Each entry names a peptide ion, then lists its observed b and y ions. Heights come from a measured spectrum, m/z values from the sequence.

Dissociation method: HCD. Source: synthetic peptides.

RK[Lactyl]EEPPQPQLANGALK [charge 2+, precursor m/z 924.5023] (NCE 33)
147.113:15 [y1]
260.197:17 [y2]
331.234:4 [y3]
357.224:4 [b2]
388.255:15 [y4]
486.267:9 [b3]
502.298:14 [y5]
517.767:4 [b8^2+]
573.336:15 [y6]
581.796:8 [b9^2+]
615.310:62 [b4]
638.338:11 [b10^2+]
673.857:5 [b11^2+]
686.420:6 [y7]
712.362:6 [b5]
759.389:16 [b13^2+]
794.908:7 [b14^2+]
809.415:22 [b6]
911.531:30 [y9]
937.474:100 [b7]
1162.585:17 [b9]
1233.695:31 [y12]
1275.669:11 [b10]
1346.706:16 [b11]
1460.749:9 [b12]
1517.771:6 [b13]
1588.808:10 [b14]

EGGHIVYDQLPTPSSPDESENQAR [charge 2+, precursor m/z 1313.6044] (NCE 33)
175.119:23 [y1]
381.152:54 [b4]
494.236:58 [b5]
593.304:41 [b6]
704.332:11 [y6]
704.349:11 [b13^2+]
756.367:17 [b7]
833.375:24 [y7]
871.394:23 [b8]
999.453:26 [b9]
1045.454:13 [y9]
1112.537:28 [b10]
1316.571:40 [y12]
1514.672:100 [y14]

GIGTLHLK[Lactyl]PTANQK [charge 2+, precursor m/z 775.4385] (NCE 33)
147.113:25 [y1]
171.113:15 [b2]
228.134:14 [b3]
275.171:12 [y2]
329.182:16 [b4]
389.214:22 [y3]
442.266:4 [b5]
460.251:10 [y4]
554.809:26 [y9^2+]
579.325:36 [b6]
658.352:100 [y6]
690.386:14 [y12^2+]
692.409:39 [b7]
858.468:47 [y7]
892.525:73 [b8]
971.552:28 [y8]
1090.625:8 [b10]
1108.611:33 [y9]
1161.663:15 [b11]
1221.695:6 [y10]
1275.706:12 [b12]
1403.764:4 [b13]

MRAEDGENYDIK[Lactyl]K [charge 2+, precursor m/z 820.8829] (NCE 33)
147.113:15 [y1]
288.149:5 [b2]
347.229:59 [y2]
395.163:2 [b7^2+]
452.185:3 [b8^2+]
460.313:13 [y3]
488.229:5 [b4]
575.340:7 [y4]
591.230:5 [b10^2+]
603.255:30 [b5]
660.277:2 [b6]
738.403:2 [y5]
789.320:11 [b7]
852.446:4 [y6]
903.362:13 [b8]
981.489:2 [y7]
1038.510:6 [y8]
1066.426:4 [b9]
1153.537:2 [y9]
1181.453:100 [b10]
1294.537:28 [b11]
1353.617:3 [y11]
1494.653:10 [b12]